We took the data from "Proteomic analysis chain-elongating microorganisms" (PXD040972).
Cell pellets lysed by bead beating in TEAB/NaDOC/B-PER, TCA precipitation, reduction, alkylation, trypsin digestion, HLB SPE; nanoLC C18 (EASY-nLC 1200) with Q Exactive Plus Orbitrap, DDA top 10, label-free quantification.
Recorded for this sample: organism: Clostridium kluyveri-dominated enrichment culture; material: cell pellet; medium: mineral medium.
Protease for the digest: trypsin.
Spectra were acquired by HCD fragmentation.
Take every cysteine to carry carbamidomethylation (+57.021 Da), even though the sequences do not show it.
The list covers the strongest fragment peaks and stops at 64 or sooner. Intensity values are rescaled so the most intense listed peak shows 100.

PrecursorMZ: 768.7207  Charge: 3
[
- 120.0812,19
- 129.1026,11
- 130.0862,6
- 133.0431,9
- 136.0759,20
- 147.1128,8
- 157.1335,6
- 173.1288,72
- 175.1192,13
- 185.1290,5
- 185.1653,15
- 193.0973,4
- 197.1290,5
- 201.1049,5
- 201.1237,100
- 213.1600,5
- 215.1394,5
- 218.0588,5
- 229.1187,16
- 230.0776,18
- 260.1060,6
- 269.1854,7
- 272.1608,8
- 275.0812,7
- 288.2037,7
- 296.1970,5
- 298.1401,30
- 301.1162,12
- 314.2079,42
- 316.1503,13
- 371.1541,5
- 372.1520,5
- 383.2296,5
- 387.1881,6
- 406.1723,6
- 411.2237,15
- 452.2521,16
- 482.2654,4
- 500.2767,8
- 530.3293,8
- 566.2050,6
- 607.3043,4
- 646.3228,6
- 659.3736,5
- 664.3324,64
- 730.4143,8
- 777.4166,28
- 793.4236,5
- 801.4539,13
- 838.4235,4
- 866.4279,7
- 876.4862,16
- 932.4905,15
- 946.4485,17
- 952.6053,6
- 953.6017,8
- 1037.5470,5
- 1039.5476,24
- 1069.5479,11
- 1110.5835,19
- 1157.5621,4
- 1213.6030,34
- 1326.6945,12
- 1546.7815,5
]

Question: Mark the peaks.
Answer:
y1+: 175.1192
y4+: 530.3293
y5+: 659.3736
y6+: 730.4143
y7+: 801.4539
y8+: 932.4905
y9+: 1069.5479
y11+: 1213.6030
y11++: 607.3043
y12+: 1326.6945
y14+: 1546.7815
y17++: 866.4279
y18++: 946.4485
b2+: 201.1237
b3+: 314.2079
b3-H2O+: 296.1970
a2+: 173.1288
internal LV-CO: 185.1653
internal LV: 213.1600
internal CG: 218.0588
internal VC: 260.1060
internal CGG: 275.0812
C(cam) immonium: 133.0431
Y immonium: 136.0759

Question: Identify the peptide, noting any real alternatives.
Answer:
1) SILVCGGAGYIGSHMAAELLER 99%

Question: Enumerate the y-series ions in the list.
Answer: y1, y4, y5, y6, y7, y8, y9, y11, y12, y14, y17 and y18.

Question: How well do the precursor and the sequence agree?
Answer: Expected m/z 768.7207; deviation 0.0 ppm.